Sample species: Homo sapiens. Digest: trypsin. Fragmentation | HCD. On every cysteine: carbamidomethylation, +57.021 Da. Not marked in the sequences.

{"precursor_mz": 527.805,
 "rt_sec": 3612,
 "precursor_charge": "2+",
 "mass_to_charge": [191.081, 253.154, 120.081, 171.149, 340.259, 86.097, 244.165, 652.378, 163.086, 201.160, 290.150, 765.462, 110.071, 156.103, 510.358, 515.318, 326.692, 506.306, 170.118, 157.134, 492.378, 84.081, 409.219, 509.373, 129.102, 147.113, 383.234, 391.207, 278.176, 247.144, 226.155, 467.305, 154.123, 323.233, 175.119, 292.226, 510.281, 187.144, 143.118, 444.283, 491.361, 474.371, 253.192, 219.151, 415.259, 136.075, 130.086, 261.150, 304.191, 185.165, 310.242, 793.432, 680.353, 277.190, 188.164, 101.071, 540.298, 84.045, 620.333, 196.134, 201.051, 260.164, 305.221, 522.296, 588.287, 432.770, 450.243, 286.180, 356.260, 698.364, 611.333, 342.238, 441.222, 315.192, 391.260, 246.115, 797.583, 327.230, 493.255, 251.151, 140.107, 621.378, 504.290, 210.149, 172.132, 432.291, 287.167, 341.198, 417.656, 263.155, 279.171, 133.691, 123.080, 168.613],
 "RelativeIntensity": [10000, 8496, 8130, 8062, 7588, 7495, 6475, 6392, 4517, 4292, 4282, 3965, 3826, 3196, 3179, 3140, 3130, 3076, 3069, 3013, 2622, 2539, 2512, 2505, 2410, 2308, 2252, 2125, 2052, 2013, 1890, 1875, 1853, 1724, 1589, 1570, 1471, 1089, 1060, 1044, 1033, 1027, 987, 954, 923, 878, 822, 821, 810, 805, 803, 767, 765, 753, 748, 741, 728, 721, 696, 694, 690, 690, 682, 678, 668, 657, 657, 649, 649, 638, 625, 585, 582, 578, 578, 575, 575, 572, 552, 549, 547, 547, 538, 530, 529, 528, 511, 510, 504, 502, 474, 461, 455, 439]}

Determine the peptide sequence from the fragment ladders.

The precursor has m/z 527.805 and charge 2+, which gives a neutral mass of 1053.595 Da.

y ladder (C-terminus first), start = water + proton (19.018):
y1 147.113: +128.095 = K
y2 244.165: +97.052 = P
y4 444.283: +200.118 = possibly L/I + S, or T + V (order not shown)
y5 515.318: +71.035 = A
y6 652.378: +137.060 = H
y7 765.462: +113.084 = L/I
Taking the last y ion from MH+ leaves 289.14 = an unassigned stretch

Take a proton (1.007) as the start and read the b series from the N-terminus:
b1 191.081: +190.074 = F with the terminal +43.01
b2 290.150: +99.069 = V
b4 540.298: +250.148 = possibly H + L/I (order not shown)
b5 611.333: +71.035 = A
b6 698.364: +87.031 = S
Step from the final b ion to the whole peptide (MH+ - H2O): 338.23 = an unassigned stretch

The complement of y 244.165 lies 113.08 from b 698.364: L/I

Sequence matched: [Carbamyl]-FVIHASLPK (theoretical mass 1053.597 Da). The ladders do not distinguish L from I.

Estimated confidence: near certain, 99%
What each peak is: {"b1": 191.081, "imm F": 120.081, "imm L/I": 86.097, "y2": 244.165, "y6": 652.378, "a1": 163.086, "b2": 290.150, "y7": 765.462, "imm H": 110.071, "y5": 515.318, "y6^2+": 326.692, "imm K-17": 84.081, "internal-IHAS": 409.219, "y1-18": 129.102, "y1": 147.113, "y7^2+": 383.234, "y2-18": 226.155, "y4": 444.283, "y1-17": 130.086, "b7-18": 793.432, "b6-18": 680.353, "b4": 540.298, "y8^2+": 432.770, "b6": 698.364, "b5": 611.333, "internal-IH": 251.151}